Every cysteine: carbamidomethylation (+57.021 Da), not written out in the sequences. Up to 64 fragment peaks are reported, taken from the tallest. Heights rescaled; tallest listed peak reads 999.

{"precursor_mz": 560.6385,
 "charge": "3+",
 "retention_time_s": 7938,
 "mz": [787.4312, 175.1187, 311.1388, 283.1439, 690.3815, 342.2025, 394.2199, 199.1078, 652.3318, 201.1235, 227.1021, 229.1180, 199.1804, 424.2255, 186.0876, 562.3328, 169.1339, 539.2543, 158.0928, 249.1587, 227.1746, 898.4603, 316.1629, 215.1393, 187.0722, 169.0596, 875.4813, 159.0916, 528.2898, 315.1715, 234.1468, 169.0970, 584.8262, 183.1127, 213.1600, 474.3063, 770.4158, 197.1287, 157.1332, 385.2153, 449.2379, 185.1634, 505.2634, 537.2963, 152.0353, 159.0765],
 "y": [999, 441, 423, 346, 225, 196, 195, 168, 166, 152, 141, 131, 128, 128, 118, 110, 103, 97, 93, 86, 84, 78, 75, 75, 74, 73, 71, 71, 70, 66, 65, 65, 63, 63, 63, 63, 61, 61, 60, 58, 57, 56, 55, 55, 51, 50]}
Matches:
1) FYILDLQPESSLVR, probability 99%
Mods: none
Molecular formula: C78H122N18O23
Theoretical neutral mass: 1678.8930 Da
Intensity explained: 76%
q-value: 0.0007
Species: Cupriavidus metallidurans
Residues the ladder does not order: F1-Y2, L4-D5, L6-Q7, E9-S10, S11-V13
Assigned peaks: y1 at 175.1187, y4 at 474.3063, y6 at 690.3815, y7 at 787.4312, y7(2+) at 394.2199, b2 at 311.1388, b3 at 424.2255, b5 at 652.3318, y1-NH3 at 158.0928, y7-NH3 at 770.4158, y7-H2O(2+) at 385.2153, y8-NH3 at 898.4603, y8-H2O(2+) at 449.2379, b7-H2O at 875.4813, a2 at 283.1439, SL-H2O internal at 183.1127, LV-CO internal at 185.1634, PE-CO internal at 199.1078, IL-CO internal at 199.1804, SL internal at 201.1235, LV internal at 213.1600, PE internal at 227.1021, IL internal at 227.1746, LD internal at 229.1180, ILD internal at 342.2025, YILD internal at 505.2634

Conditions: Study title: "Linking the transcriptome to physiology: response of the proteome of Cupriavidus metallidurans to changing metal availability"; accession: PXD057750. Organism: Cupriavidus metallidurans CH34. Sample details: medium: Tris-buffered mineral salt medium with sodium gluconate. enzyme=trypsin. Tandem mass spectra were obtained on Orbitrap Exploris 480 by means of HCD fragmentation.